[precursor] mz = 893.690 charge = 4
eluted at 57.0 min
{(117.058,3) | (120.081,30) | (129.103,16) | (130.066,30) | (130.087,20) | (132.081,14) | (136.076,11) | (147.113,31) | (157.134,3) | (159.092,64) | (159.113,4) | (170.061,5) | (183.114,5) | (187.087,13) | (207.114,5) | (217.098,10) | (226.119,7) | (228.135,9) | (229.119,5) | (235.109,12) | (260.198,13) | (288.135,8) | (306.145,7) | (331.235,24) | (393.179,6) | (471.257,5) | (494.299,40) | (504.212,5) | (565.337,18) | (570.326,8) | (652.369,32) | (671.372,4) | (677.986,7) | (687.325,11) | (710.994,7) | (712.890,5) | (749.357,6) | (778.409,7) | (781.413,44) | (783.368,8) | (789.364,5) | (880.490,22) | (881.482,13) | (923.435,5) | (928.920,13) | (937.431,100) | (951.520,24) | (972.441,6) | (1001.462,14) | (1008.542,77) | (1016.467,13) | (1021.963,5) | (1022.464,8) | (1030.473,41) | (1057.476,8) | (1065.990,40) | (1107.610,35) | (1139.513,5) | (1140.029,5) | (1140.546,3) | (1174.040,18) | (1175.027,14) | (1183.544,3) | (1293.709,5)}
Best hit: KQVVTQVRNQQMC[+57.0215]GGC[+57.0215]WAFSVVGAVESAYAIK (90%)
Mods: carbamidomethylation on C13 and carbamidomethylation on C16
Share of listed intensity explained: 53%
Backbone bonds with an ion: 11 of 31
Protein: Cathepsin O (CTSO, P43234)
Location: 117-148
Taxon: Homo sapiens
Measured neutral mass: 3570.731 Da
Assigned peaks:
120.081,imm F
129.103,y1-H2O
130.087,y1-NH3
136.076,imm Y
147.113,y1
159.092,imm W
207.114,internal FS-CO
217.098,internal FS-H2O
228.135,internal QV
229.119,internal VE
235.109,internal FS
260.198,y2
288.135,internal AFS-H2O
306.145,internal AFS
331.235,y3
393.179,internal SAYA
494.299,y4
565.337,y5
652.369,y6
781.413,y7
951.520,y9
1008.542,y10
1022.464,b17-NH3^2
1107.610,y11
1293.709,y13

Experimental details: Source organism: Homo sapiens. These are HCD spectra.